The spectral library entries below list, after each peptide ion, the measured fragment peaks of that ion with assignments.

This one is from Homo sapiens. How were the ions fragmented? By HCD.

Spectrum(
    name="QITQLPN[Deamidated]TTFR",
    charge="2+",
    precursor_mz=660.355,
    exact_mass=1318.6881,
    msms=[(110.072,4.1),(120.081,29.6,"F immonium"),(129.066,18.6),(129.103,12.2),(130.087,4.9),(136.076,7.8),(147.113,4.1),(168.048,4.2),(169.098,4.2),(169.134,17.2),(175.120,33.2,"y1"),(192.049,11.1),(196.145,43.5),(197.129,41.0),(209.075,14.2),(212.104,11.8),(214.156,42.7,"a2"),(216.098,3.7),(217.138,3.8),(219.150,20.1),(224.140,15.0,"b2-H2O"),(225.124,11.8,"b2-NH3"),(230.114,30.7),(242.151,13.9,"b2"),(247.145,7.8),(255.146,7.5),(272.172,21.5),(308.162,11.5),(310.213,15.9),(315.042,4.4),(325.189,13.6,"b3-H2O"),(326.173,16.6,"b3-NH3"),(333.129,15.1),(343.199,8.2,"b3"),(350.153,19.6),(361.123,20.2),(378.149,50.2),(385.258,4.2),(400.228,9.1),(436.222,10.4),(449.186,3.9),(453.246,4.3,"b4-H2O"),(454.236,9.5,"b4-NH3"),(471.269,16.9),(518.208,28.8),(524.285,44.5,"y4"),(566.331,8.8,"b5-H2O"),(567.323,4.1),(569.383,4.4),(572.320,28.2),(639.310,4.0,"y5"),(641.380,11.8),(642.368,15.0),(658.336,30.8),(685.402,27.9),(736.365,100.0,"y6"),(755.442,9.8),(757.417,4.2),(784.465,4.0),(814.427,10.2),(849.450,14.2,"y7"),(871.499,4.4),(942.536,13.2),(1078.554,25.4,"y9")]
)
How sure: near certain